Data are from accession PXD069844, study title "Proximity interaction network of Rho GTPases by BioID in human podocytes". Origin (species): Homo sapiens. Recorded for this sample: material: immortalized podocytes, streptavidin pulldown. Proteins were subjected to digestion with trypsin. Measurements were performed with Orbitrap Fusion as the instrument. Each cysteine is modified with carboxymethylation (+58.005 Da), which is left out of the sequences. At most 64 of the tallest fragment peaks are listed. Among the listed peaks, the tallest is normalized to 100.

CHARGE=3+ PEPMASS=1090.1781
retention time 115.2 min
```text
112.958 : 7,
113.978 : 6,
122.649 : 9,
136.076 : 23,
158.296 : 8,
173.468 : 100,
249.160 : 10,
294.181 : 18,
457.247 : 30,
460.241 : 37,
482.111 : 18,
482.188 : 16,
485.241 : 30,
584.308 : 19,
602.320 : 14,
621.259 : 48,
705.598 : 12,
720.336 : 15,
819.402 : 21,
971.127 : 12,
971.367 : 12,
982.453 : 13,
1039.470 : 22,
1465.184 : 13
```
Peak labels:
mz,ion
460.241,y(4)
621.259,y(5)
720.336,y(6)
819.402,y(7)
982.453,y(8)
1039.470,y(9)
1465.184,y(27)(2+)
602.320,b(5)
485.241,b(4)-H2O
584.308,b(5)-H2O
136.076,imm(Y)
Proposed peptide: EPLYVGVDDDKANATVDGLEQGYVVCPSEK
Chance of being right: 90%
Modified residues: only the fixed ones | Calculated monoisotopic mass: 3267.5129 Da | Intensity explained: 50% | Bonds covered: 8 of 29 | Species: Homo sapiens | Measured neutral mass: 3267.512 Da | Order not shown by the fragments: E1-L3, Y4-V5, G6-Q21, P27-K30